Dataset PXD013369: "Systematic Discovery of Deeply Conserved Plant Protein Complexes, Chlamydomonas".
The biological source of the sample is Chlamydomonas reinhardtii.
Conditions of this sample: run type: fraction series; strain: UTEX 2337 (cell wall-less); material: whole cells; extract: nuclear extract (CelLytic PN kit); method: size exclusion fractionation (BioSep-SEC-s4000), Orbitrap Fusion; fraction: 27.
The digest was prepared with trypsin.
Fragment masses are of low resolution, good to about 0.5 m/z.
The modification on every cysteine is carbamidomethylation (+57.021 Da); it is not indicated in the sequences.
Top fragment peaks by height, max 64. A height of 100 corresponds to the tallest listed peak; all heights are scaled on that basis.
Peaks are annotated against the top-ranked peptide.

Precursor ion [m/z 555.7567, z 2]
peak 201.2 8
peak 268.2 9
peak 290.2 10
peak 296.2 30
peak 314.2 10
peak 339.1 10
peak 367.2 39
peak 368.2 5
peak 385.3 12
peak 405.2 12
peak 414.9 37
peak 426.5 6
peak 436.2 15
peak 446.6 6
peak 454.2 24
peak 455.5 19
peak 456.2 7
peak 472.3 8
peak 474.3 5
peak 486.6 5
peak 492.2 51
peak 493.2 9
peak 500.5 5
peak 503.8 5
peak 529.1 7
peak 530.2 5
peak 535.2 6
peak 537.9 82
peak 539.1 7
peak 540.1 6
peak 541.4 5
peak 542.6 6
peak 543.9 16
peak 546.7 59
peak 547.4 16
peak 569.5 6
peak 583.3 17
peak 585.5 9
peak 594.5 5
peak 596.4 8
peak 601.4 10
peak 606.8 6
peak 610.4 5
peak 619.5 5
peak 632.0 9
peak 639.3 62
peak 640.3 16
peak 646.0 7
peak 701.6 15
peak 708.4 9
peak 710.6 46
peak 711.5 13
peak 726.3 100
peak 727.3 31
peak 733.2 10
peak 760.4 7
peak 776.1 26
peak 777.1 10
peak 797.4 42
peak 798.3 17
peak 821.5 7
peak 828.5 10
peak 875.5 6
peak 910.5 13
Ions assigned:
290.2,y2
405.2,y3
492.2,y4
639.3,y5
726.3,y6
797.4,y7
910.5,y8
201.2,b2
314.2,b3
385.3,b4
472.3,b5
619.5,b6
821.5,b8
474.3,y4-H2O
296.2,b3-H2O
367.2,b4-H2O
454.2,b5-H2O
546.7,precursor-H2O^2+
493.2,y4 isotope
640.3,y5 isotope
727.3,y6 isotope
798.3,y7 isotope
Leading candidate: EALASFSDDR (0.99)
Modified residues: none; Molecular formula: C46H71N13O19; Backbone bonds with an ion: 7 of 9; Protein's organism: Chlamydomonas reinhardtii; Neutral mass: 1109.499 Da; Stretches of unproven order: E1-A2, D9-R10